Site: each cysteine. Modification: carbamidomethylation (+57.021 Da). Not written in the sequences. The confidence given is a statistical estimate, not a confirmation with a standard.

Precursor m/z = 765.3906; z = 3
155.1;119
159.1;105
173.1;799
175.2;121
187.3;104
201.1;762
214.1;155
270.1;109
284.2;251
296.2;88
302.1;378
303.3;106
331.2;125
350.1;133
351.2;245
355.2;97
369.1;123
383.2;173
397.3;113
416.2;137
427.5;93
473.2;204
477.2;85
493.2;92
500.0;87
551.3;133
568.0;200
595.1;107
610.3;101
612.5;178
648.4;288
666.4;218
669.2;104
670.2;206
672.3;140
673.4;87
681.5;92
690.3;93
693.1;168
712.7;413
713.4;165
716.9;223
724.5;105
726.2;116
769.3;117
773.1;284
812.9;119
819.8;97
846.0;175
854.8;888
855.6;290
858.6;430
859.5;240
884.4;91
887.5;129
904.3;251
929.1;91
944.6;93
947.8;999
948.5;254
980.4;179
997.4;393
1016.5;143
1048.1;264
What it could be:
  AETVSVYLTDGDGKPLPAEGFK (prob. 0.90)
Mods: none
Molecular formula: C103H160N24O35
Calculated monoisotopic mass: 2293.1478 Da
Intensity explained: 47%
Backbone bonds with an ion: 10 of 21
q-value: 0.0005
Stretches of unproven order: A1-E2, L8-K14, P15-L16, A18-E19, G20-K22
Peak assignments: y3 (351.2), y5 (551.3), y6 (648.4), y8 (858.6), y15^2 (773.1), y16^2 (854.8), y17^2 (904.3), y18^2 (947.8), y19^2 (997.4), b2 (201.1), b3 (302.1), b4-H2O (383.2), a2 (173.1), y8 13C (859.5)

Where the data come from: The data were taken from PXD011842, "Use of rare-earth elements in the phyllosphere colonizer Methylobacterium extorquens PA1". The material is from Methylorubrum extorquens PA1. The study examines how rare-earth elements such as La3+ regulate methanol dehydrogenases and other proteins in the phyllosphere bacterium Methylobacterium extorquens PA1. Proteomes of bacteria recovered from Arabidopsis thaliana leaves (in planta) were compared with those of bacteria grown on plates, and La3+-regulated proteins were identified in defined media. The sample: strain: PA1; material: bacterial cells. Digestion of the proteins employed trypsin. The mass spectrometer used was Orbitrap Fusion, with HCD as the fragmentation method. Fragments were measured at unit resolution, so match them within 0.5 m/z.